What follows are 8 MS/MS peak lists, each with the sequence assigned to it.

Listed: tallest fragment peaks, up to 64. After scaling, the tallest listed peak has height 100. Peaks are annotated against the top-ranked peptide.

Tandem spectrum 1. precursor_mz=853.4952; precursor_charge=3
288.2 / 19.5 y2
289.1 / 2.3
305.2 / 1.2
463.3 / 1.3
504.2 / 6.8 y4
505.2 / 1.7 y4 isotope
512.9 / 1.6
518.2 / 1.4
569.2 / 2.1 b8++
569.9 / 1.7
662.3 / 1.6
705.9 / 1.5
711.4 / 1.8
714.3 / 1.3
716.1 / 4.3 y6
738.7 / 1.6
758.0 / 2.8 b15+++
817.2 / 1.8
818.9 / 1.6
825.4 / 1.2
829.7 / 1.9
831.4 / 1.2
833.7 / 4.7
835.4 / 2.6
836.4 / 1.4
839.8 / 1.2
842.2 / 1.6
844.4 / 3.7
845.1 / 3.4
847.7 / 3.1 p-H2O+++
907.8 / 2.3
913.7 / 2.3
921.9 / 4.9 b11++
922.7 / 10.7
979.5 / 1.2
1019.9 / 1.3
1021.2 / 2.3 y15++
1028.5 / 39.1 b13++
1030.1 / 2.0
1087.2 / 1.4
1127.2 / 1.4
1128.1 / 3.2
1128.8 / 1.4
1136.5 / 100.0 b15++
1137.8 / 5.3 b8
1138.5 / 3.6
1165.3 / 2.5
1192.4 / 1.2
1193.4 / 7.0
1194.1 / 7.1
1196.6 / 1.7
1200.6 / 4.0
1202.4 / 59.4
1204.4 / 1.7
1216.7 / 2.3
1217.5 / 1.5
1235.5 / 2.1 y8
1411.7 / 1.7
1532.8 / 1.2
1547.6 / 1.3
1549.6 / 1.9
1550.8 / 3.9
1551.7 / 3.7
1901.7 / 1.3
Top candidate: [TMTpro]-GRPVPNVLWSK[TMTpro]PDTDLR
Confidence: almost certain, 99%
Theoretical neutral mass: 2557.4626 Da; Intensity explained: 52%; Bonds covered: 6 of 16

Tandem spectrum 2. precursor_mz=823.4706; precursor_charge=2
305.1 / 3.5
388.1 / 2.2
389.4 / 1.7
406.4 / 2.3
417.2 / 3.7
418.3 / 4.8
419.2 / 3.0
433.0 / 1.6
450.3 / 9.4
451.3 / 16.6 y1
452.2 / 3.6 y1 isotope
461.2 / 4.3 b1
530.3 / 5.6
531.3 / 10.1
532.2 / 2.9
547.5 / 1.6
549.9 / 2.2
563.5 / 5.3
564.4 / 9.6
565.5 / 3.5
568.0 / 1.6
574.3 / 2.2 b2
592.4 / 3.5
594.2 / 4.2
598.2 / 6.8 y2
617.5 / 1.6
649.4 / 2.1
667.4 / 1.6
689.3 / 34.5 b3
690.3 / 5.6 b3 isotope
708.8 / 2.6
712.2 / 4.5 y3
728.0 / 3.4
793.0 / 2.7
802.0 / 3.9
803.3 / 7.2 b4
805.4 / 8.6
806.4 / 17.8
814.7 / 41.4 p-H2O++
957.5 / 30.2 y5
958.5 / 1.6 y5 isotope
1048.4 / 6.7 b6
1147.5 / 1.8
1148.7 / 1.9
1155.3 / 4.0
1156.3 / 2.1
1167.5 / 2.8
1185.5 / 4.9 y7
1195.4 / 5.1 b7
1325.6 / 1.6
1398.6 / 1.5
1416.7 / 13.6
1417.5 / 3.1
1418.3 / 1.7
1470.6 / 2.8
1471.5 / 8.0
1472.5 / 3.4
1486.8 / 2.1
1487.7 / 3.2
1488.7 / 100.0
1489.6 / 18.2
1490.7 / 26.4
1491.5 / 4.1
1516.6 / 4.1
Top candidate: [TMTpro]-RLDNMNFK[TMTpro]
Confidence: almost certain, 99%
Theoretical neutral mass: 1644.9267 Da; Intensity explained: 34%; Bonds covered: 7 of 7

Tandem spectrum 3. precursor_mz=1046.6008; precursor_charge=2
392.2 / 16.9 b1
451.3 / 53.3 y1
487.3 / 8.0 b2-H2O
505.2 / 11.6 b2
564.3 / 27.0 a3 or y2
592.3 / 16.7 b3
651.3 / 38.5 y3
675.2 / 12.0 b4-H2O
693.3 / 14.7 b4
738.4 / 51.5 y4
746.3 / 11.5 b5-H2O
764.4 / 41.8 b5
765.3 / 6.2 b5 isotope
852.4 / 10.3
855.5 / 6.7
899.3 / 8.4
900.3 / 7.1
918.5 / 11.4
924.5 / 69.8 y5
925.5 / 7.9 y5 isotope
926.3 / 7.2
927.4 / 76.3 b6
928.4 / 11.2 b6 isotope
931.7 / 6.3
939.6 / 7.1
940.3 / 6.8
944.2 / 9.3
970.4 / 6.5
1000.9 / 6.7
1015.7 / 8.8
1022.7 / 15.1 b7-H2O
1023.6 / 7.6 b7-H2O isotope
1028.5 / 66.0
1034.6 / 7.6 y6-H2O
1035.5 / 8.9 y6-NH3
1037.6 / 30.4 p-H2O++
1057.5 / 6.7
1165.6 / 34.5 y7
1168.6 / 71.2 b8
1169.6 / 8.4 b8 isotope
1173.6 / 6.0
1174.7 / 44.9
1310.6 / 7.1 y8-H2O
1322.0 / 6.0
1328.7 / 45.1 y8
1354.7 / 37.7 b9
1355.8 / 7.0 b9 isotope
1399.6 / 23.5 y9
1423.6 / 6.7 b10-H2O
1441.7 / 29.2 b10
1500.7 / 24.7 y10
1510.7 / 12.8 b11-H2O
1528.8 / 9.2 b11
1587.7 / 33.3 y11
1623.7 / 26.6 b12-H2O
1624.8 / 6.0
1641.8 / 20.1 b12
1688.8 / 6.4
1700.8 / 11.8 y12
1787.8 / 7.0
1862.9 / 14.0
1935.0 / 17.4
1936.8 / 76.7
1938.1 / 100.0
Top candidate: [TMTpro]-SISTAYLQWSSLK[TMTpro]
Confidence: almost certain, 99%
Theoretical neutral mass: 2091.1861 Da; Intensity explained: 67%; Bonds covered: 11 of 12

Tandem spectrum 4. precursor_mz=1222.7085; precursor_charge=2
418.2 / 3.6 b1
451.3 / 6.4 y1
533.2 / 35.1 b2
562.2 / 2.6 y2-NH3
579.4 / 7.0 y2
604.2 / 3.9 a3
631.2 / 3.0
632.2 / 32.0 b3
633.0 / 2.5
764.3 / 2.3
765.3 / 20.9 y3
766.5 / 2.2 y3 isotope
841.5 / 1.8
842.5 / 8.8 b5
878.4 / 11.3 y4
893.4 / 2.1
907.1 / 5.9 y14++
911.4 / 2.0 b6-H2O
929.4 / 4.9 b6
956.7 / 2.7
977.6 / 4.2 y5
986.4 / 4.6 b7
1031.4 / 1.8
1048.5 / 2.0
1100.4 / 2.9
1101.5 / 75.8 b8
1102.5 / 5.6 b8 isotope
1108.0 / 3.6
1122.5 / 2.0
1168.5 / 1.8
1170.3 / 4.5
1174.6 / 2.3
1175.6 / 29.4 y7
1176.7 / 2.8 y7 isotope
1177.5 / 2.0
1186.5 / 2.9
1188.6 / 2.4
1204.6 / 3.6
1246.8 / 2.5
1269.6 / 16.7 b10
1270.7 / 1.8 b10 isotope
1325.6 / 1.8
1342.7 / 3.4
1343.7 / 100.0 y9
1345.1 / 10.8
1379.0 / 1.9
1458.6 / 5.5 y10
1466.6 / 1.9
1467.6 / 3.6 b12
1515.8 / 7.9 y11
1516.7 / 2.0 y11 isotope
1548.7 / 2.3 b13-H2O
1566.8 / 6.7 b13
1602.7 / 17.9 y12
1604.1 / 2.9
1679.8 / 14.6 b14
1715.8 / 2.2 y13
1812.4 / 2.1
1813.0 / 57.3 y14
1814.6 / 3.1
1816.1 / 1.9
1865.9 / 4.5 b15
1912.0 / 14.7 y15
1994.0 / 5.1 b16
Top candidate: [TMTpro]-LDVPISGDPAPTVIWQK[TMTpro]
Confidence: almost certain, 99%
Theoretical neutral mass: 2443.3972 Da; Intensity explained: 87%; Bonds covered: 14 of 16

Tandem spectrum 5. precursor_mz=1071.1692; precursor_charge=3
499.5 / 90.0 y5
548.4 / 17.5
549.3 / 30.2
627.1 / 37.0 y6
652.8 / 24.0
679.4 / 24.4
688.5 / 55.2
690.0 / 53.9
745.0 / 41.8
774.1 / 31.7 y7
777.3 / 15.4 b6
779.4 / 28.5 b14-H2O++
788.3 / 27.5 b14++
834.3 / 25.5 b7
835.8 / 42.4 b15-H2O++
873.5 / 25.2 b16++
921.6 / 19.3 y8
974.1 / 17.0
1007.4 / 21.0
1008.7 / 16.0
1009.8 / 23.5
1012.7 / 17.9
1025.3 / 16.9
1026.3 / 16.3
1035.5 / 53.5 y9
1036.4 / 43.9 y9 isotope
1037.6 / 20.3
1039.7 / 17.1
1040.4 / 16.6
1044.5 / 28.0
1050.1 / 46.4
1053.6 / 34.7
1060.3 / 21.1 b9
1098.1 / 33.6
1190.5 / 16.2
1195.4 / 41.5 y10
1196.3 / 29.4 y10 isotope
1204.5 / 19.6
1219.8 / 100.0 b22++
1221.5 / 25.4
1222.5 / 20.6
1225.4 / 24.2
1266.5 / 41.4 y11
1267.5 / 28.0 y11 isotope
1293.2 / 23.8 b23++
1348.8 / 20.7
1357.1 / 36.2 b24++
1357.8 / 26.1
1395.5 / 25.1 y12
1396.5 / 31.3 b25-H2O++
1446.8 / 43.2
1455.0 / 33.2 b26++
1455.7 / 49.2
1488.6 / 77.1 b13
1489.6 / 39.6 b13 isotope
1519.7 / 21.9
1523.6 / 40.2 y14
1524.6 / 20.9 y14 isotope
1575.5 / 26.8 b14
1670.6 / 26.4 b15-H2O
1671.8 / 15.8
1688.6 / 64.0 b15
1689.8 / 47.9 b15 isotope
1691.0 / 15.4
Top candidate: [TMTpro]-AGGAESGPEEDALSLGAEAC[Carbamidomethyl]NFM[Oxidation]QPVGAR
Confidence: almost certain, 99%
Theoretical neutral mass: 3210.4882 Da; Intensity explained: 58%; Bonds covered: 16 of 28

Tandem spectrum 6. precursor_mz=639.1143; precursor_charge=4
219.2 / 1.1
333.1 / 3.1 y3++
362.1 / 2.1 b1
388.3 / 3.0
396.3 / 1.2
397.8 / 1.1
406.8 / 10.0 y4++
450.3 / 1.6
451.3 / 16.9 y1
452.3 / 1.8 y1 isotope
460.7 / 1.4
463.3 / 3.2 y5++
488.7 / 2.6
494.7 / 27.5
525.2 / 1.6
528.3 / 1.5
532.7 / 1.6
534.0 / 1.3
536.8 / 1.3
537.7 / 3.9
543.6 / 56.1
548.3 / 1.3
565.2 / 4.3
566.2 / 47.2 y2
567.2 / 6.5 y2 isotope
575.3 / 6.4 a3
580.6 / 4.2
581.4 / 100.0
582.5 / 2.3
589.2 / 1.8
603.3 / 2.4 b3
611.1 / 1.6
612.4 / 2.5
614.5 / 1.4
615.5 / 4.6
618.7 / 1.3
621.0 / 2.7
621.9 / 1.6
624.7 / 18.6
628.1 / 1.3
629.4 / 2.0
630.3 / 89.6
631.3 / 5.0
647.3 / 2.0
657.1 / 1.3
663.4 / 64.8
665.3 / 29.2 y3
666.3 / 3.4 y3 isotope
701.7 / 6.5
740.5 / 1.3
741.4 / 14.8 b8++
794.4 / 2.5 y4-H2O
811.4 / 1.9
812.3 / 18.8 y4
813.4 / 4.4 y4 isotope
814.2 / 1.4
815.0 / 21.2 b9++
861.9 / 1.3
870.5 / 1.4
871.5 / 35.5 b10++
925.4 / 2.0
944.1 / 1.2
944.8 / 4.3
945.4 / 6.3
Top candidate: [TMTpro]-GQLSDDEK[TMTpro]FLFVDK[TMTpro]
Confidence: almost certain, 99%
Theoretical neutral mass: 2552.4308 Da; Intensity explained: 34%; Bonds covered: 8 of 13

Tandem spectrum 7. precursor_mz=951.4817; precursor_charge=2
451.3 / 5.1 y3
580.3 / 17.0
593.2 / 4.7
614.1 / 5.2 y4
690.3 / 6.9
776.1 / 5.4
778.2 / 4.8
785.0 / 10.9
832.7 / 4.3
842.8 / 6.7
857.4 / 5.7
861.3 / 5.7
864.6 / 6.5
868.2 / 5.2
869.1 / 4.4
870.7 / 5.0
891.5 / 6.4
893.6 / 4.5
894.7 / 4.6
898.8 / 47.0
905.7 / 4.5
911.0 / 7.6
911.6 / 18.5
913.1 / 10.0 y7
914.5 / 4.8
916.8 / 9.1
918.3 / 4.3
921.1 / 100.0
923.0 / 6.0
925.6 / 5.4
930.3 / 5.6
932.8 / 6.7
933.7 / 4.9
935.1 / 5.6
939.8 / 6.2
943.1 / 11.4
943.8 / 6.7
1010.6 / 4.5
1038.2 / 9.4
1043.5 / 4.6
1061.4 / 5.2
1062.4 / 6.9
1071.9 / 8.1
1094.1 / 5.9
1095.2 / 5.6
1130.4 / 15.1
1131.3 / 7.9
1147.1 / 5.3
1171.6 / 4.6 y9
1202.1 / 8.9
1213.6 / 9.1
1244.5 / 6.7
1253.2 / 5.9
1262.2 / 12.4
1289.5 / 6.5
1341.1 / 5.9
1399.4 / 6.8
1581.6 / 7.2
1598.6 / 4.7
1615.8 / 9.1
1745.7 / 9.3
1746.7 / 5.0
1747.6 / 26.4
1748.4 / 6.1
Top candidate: [TMTpro]-AQNLEEGIEYEFR
Confidence: highly likely, 90%
Theoretical neutral mass: 1900.9491 Da; Intensity explained: 4%; Bonds covered: 4 of 12

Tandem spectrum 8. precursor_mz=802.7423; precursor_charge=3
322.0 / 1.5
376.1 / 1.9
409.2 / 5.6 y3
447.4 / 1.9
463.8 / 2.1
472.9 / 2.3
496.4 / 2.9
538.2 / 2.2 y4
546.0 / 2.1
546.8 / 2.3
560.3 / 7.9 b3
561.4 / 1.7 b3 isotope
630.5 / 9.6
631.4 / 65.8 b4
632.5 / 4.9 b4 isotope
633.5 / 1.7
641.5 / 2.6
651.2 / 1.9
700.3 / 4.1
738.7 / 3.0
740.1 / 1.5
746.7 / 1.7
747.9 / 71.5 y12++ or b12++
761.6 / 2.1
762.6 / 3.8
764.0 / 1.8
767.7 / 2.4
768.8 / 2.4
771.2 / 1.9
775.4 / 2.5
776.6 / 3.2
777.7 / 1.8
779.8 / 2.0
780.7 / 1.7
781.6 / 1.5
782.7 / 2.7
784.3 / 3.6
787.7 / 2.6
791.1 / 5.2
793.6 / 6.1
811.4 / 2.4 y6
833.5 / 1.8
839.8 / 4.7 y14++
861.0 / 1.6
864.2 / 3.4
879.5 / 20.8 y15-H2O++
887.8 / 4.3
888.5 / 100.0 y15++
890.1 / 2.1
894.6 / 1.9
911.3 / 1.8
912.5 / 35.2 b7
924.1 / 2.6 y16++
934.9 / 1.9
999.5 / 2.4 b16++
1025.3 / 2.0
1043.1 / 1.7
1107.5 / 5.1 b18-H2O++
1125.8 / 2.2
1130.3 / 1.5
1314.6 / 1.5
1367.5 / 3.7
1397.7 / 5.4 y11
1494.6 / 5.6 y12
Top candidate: [TMTpro]-AAIAPPSPPC[Carbamidomethyl]DITC[Carbamidomethyl]LESFR
Confidence: almost certain, 99%
Theoretical neutral mass: 2405.2044 Da; Intensity explained: 74%; Bonds covered: 8 of 18

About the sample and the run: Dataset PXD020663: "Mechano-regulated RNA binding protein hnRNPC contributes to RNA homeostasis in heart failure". Taxon: Homo sapiens. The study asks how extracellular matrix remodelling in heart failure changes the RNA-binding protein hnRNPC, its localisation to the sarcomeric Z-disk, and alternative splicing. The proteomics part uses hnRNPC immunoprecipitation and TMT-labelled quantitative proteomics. FASP tryptic digestion, TMTpro 16-plex or TMT 10-plex labelling, basic reversed-phase prefractionation into 10 concatenated fractions, nanoLC on C18 Orbitrap Fusion Lumos, data-dependent SPS-MS3 reporter quantitation. Digest: trypsin. Spectra from Orbitrap Fusion Lumos, fragmentation method CID. Fragment masses are of low resolution, good to about 0.5 m/z.